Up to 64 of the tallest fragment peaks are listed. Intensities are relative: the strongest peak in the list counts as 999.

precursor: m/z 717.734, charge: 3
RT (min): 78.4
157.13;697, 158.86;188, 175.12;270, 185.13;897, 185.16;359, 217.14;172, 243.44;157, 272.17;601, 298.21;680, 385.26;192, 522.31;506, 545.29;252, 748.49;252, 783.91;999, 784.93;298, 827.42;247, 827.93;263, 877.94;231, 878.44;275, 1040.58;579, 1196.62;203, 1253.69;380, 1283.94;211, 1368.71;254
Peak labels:
y1	175.12
y2	272.17
y3	385.26
y4	522.31
y6	748.49
y8	1040.58
y11	1253.69
y12	1368.71
y14 2+	783.91
y15 2+	827.42
y16 2+	877.94
b2	185.13
b3	298.21
a2	157.13
y16 2+ iso1	878.44
Shortlist:
1. AILVTSPTDGGVYELIHLPR (0.99)
Modifications: none
Bond coverage: 13 of 19
Protein's organism: Aspergillus brasiliensis

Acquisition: The origin of the sample is Aspergillus brasiliensis CBS 101740. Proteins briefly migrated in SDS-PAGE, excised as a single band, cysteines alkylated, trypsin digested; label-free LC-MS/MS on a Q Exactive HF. Sample conditions: strain: CBS 101740; material: conidia; treatment: pulsed light; dose: 1.24 J/cm2. Proteolysis was carried out with trypsin. Note that the instrument was Q Exactive HF.